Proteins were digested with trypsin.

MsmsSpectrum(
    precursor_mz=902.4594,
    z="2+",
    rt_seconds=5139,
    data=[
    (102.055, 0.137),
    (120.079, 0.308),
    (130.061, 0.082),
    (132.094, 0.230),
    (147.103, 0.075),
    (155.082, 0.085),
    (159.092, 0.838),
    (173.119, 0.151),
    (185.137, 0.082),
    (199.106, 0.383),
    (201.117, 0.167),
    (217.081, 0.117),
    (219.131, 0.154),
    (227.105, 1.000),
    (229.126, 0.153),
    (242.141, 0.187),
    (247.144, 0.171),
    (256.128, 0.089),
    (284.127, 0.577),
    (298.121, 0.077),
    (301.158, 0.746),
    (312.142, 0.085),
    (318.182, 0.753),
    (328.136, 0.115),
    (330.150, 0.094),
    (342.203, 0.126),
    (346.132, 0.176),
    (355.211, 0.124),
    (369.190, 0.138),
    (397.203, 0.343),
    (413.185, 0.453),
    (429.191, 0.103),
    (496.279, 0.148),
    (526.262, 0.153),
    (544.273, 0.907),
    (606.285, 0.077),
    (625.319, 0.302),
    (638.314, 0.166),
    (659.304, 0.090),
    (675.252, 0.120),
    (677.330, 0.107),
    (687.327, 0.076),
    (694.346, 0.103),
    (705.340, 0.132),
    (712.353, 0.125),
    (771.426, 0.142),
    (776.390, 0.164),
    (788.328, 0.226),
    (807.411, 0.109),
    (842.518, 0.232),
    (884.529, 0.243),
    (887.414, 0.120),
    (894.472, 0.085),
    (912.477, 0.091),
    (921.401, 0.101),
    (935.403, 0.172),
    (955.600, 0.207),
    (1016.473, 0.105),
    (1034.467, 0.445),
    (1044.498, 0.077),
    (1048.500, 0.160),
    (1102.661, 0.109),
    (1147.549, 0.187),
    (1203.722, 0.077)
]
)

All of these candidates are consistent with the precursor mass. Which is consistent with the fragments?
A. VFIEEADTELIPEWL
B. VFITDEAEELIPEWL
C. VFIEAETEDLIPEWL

Result: B, VFITDEAEELIPEWL. Ion types: b and y; matched: 5 for A, 7 for B and 5 for C.

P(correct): 99%
Fragment assignments: 544.27 y4; 159.09 immonium W; 318.18 y2; 413.19 int(PEW); 1034.47 b9; 120.08 immonium F; 1147.55 b10; 247.14 b2; 776.39 b7; 526.26 y4-H2O; 102.06 immonium E; 705.34 b6; 887.41 b8-H2O; 687.33 b6-H2O